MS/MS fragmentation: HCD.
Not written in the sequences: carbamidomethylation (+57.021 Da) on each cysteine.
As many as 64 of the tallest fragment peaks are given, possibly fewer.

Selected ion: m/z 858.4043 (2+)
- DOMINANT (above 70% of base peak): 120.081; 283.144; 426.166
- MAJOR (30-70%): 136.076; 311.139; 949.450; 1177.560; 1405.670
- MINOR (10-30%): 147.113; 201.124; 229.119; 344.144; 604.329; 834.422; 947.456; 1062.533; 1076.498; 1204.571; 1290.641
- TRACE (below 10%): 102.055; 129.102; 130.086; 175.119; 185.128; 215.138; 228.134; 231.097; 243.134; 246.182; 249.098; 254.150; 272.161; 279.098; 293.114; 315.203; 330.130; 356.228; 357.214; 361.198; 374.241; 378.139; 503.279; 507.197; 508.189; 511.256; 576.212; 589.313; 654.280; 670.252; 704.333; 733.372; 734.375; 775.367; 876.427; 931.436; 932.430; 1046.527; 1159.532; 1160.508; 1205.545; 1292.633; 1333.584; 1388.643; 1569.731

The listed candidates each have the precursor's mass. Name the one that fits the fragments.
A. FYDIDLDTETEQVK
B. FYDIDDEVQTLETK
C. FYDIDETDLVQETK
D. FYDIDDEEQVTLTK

Choice A, FYDIDLDTETEQVK. Totals of matched b and y ions: 15 for A, 8 for B, 9 for C and 8 for D.

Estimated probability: 99%
Identified fragments: 102.06 -> immonium E, 120.08 -> immonium F, 129.10 -> y1-H2O, 130.09 -> y1-NH3, 136.08 -> immonium Y, 147.11 -> y1, 201.12 -> int(DI-CO), 228.13 -> int(QV), 229.12 -> int(DI), 231.10 -> int(TE), 246.18 -> y2, 279.10 -> int(YD), 283.14 -> a2, 311.14 -> b2, 344.14 -> int(DID), 356.23 -> y3-H2O, 357.21 -> y3-NH3, 374.24 -> y3, 426.17 -> b3, 503.28 -> y4, 604.33 -> y5, 654.28 -> b5, 733.37 -> y6, 834.42 -> y7, 931.44 -> y8-H2O, 932.43 -> y8-NH3, 949.45 -> y8, 1062.53 -> y9, 1177.56 -> y10, 1290.64 -> y11, 1388.64 -> y12-NH3, 1405.67 -> y12